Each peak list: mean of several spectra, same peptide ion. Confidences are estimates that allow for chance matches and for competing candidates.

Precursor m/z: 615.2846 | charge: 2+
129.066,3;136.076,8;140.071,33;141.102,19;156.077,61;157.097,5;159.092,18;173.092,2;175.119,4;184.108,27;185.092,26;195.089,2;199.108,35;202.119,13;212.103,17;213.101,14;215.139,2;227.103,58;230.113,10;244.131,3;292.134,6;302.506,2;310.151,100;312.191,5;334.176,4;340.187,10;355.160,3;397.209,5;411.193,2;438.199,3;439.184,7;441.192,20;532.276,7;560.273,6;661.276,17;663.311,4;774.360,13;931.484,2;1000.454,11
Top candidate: QTPEIGYMPGH (99%)
PTMs: none
Elemental formula: C54H80N14O17S
Matched intensity: 70%
Residues the ladder does not order: Q1-T2, P3-E4, G6-Y7
Explained peaks:
- 136.076: Imm-Y
- 156.077: y1
- 195.089: y2-H2O
- 199.108: TP internal
- 202.119: a2
- 212.103: b2-H2O
- 213.101: y2
- 227.103: PE internal
- 230.113: b2
- 310.151: y3
- 334.176: IGY internal
- 340.187: PEI internal
- 397.209: PEIG internal
- 438.199: b4-H2O
- 439.184: b4-NH3
- 441.192: y4
- 560.273: PEIGY internal
- 661.276: y6
- 774.360: y7
- 1000.454: y9

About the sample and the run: Sample source (organism): Escherichia coli. Acquired with HCD fragmentation.